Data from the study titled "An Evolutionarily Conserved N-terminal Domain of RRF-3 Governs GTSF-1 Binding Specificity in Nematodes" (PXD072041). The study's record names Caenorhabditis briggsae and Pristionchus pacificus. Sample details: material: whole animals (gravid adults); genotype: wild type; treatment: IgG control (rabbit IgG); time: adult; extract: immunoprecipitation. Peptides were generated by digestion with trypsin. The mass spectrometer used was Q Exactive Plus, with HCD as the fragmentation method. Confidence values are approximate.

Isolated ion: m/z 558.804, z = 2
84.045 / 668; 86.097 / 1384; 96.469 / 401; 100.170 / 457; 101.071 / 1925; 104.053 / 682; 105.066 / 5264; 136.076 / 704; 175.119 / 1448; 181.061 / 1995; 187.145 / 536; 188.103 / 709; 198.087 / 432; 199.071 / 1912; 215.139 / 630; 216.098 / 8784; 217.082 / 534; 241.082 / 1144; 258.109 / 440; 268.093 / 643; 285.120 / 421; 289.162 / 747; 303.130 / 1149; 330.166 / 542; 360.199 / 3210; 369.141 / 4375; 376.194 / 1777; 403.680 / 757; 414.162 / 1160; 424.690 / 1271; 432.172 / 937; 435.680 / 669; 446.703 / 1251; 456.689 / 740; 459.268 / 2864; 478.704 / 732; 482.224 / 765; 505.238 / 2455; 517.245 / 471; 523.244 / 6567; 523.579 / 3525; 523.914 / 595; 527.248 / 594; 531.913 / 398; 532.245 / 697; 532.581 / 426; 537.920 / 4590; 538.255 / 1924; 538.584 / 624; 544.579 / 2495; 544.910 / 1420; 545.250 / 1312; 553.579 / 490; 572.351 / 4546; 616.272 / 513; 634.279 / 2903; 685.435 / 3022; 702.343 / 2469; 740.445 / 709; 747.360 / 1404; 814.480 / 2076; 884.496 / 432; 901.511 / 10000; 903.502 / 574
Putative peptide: SQSEIIVGQR
Match confidence: almost certain, 99%
Modified residues: none | Molecular formula: C46H81N15O17 | Calculated monoisotopic mass: 1115.5935 Da | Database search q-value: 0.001 | Organism: Pristionchus pacificus
Fragment assignments:
84.045 / 668 Imm-E-H2O; 86.097 / 1384 Imm-L/I; 96.469 / 401 unknown; 100.170 / 457 unknown; 101.071 / 1925 Imm-Q; 104.053 / 682 unknown; 105.066 / 5264 unknown; 136.076 / 704 unknown; 175.119 / 1448 y1; 181.061 / 1995 unknown; 187.145 / 536 unknown; 188.103 / 709 a2; 198.087 / 432 b2-H2O; 199.071 / 1912 b2-NH3; 215.139 / 630 unknown; 216.098 / 8784 b2; 217.082 / 534 internal SE; 241.082 / 1144 unknown; 258.109 / 440 unknown; 268.093 / 643 unknown; 285.120 / 421 b3-H2O; 289.162 / 747 unknown; 303.130 / 1149 b3; 330.166 / 542 internal SEI; 360.199 / 3210 y3; 369.141 / 4375 unknown; 376.194 / 1777 unknown; 403.680 / 757 unknown; 414.162 / 1160 b4-H2O; 424.690 / 1271 unknown; 432.172 / 937 b4; 435.680 / 669 unknown; 446.703 / 1251 unknown; 456.689 / 740 unknown; 459.268 / 2864 y4; 478.704 / 732 unknown; 482.224 / 765 unknown; 505.238 / 2455 unknown; 517.245 / 471 unknown; 523.244 / 6567 unknown; 523.579 / 3525 unknown; 523.914 / 595 unknown; 527.248 / 594 b5-H2O; 531.913 / 398 unknown; 532.245 / 697 unknown; 532.581 / 426 unknown; 537.920 / 4590 unknown; 538.255 / 1924 unknown; 538.584 / 624 unknown; 544.579 / 2495 unknown; 544.910 / 1420 unknown; 545.250 / 1312 unknown; 553.579 / 490 unknown; 572.351 / 4546 y5; 616.272 / 513 unknown; 634.279 / 2903 unknown; 685.435 / 3022 y6; 702.343 / 2469 unknown; 740.445 / 709 unknown; 747.360 / 1404 unknown; 814.480 / 2076 y7; 884.496 / 432 unknown; 901.511 / 10000 y8; 903.502 / 574 unknown